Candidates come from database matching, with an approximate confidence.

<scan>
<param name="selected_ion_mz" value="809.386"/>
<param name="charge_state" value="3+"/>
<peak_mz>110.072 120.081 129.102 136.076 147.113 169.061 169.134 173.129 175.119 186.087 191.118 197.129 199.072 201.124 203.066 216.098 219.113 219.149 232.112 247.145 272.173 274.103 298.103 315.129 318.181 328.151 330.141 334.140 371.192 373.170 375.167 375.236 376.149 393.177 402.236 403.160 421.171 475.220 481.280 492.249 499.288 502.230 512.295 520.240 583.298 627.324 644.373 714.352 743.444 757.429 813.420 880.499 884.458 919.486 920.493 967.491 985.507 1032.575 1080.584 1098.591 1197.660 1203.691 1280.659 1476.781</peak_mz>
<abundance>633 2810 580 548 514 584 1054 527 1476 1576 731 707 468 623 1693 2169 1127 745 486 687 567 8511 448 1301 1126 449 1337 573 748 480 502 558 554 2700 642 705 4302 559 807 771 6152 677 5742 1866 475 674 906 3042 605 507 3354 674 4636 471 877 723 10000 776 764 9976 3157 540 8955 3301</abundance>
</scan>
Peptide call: SQNMTEC[Carbamidomethyl]VPVPSSEHVAEIVGR - 0.90
Monoisotopic mass: 2425.1366 Da | Backbone bonds with an ion: 8 of 21 | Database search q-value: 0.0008 | Measured neutral mass: 2425.136 Da | Order not fixed by the main ion series: S1-Q2, M4-V8, P9-V10, P11-E14, A17-G21
Peak annotations:
110.072: Imm-H
175.119: y1
199.072: b2-NH3
216.098: b2
330.141: b3
583.298: y11-H2O++
644.373: y6
743.444: y7
880.499: y8
1280.659: y12
1476.781: y14

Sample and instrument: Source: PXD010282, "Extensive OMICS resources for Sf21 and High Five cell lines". The study's record names Spodoptera frugiperda and Trichoplusia ni. Peptides were produced with trypsin as the protease. Peaks come from MaxQuant's processed lists, in which most multiply charged fragments are given as 1+.